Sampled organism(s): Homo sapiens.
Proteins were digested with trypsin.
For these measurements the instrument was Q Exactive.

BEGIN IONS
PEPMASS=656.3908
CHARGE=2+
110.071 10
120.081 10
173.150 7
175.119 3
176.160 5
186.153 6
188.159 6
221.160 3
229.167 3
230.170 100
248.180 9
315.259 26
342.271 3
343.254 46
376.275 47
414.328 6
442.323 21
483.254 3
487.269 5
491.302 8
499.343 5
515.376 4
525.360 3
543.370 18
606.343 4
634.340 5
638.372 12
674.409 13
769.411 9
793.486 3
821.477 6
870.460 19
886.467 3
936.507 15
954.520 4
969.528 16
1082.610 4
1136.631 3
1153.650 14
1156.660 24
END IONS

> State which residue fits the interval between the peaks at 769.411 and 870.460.
Gap of 101.049 observed, consistent with residue mass 101.048 for threonine (T).

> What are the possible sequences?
{"[TMT6plex]-LVTMFDK[TMT6plex]": "99%"}

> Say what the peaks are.
120.081 (imm(F)), 230.170 (intact tag), 315.259 (a1+), 343.254 (b1+), 376.275 (y1+), 414.328 (a2+), 442.323 (b2+), 491.302 (y2+), 515.376 (a3+), 525.360 (b3-H2O+), 543.370 (b3+), 638.372 (y3+), 674.409 (b4+), 769.411 (y4+), 793.486 (a5+), 821.477 (b5+), 870.460 (y5+), 936.507 (b6+), 969.528 (y6+)